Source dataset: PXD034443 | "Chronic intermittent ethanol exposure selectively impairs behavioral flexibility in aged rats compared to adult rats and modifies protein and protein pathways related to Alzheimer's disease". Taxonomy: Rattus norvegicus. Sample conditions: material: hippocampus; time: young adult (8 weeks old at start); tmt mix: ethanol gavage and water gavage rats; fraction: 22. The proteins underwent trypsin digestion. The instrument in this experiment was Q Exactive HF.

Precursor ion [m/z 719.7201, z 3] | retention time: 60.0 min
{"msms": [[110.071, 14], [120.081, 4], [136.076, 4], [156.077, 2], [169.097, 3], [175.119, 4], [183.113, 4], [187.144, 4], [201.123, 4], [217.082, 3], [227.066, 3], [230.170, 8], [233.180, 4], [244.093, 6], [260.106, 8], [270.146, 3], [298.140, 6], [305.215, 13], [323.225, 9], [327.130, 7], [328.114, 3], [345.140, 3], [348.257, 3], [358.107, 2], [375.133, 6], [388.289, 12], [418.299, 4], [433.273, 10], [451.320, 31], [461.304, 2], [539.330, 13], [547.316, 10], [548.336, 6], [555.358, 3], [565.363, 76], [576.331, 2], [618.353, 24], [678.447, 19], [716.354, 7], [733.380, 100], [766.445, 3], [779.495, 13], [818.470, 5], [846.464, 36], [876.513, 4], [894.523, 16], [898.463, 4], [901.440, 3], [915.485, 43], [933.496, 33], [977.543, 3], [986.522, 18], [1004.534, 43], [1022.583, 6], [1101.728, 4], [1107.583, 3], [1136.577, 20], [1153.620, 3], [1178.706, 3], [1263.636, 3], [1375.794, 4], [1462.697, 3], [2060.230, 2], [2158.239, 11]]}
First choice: (+304.21)-QNADISAMQDTINK(+304.21)
Est. probability: 99%
Runners-up: -
Mods: a TMTpro tag on the N-terminus and a TMTpro tag on K14
Monoisotopic mass: 2156.1393 Da
Explained intensity: 76%
Source protein: Neurofilament light polypeptide (Nefl, P19527)
Protein positions: 341-354
Stretches of unproven order: none
Marked peaks:
* 451.320 = y1
* 565.363 = y2
* 678.447 = y3
* 779.495 = y4
* 894.523 = y5
* 1022.583 = y6
* 1153.620 = y7
* 433.273 = b1
* 547.316 = b2
* 618.353 = b3
* 733.380 = b4
* 846.464 = b5
* 933.496 = b6
* 1004.534 = b7
* 1263.636 = b9
* 548.336 = y2-17
* 876.513 = y5-18
* 716.354 = b4-17
* 915.485 = b6-18
* 986.522 = b7-18
* 818.470 = a5
* 183.113 = int IS-18
* 201.123 = int IS
* 217.082 = int DT
* 244.093 = int QD
* 260.106 = int MQ
* 327.130 = int QDT-18
* 345.140 = int QDT
* 375.133 = int MQD
* 305.215 = cleaved tag